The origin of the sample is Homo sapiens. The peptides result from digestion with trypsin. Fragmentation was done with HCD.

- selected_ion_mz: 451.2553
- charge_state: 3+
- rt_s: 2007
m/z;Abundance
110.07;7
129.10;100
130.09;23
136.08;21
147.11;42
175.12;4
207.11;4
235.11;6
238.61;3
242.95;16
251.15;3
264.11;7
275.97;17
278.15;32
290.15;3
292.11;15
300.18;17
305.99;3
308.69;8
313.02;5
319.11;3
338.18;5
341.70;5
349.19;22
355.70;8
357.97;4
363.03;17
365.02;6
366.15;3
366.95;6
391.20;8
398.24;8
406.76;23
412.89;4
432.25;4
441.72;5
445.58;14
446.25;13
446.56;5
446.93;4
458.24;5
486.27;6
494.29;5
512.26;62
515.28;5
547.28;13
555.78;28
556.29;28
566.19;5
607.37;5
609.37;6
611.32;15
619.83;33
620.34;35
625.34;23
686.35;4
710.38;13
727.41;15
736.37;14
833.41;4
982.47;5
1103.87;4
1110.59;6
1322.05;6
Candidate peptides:
* LKKNDQIYAMK: 0.99
Formula: C60H102N16O17S
Error: +8.2 ppm
Matched intensity: 68%
Protein match: Protein kinase C zeta type (PRKCZ, Q05513)
Species: Homo sapiens
Neutral mass: 1350.744 Da
Order taken from the database: N4-D5
Assignments:
- y1-H2O, 129.10
- y1-NH3, 130.09
- imm(Y), 136.08
- y1, 147.11
- internal YA-CO, 207.11
- internal YA, 235.11
- y2, 278.15
- b5²⁺, 300.18
- y3, 349.19
- b6-NH3²⁺, 355.70
- internal YAM, 366.15
- prec-NH3³⁺, 445.58
- internal KKND, 486.27
- y4, 512.26
- y9-NH3²⁺, 547.28
- y9²⁺, 555.78
- y9²⁺ iso1, 556.29
- y10-NH3²⁺, 611.32
- y10²⁺, 619.83
- y10²⁺ iso1, 620.34
- y5, 625.34
- b6-NH3, 710.38
- b6, 727.41
- y6-NH3, 736.37
- y8, 982.47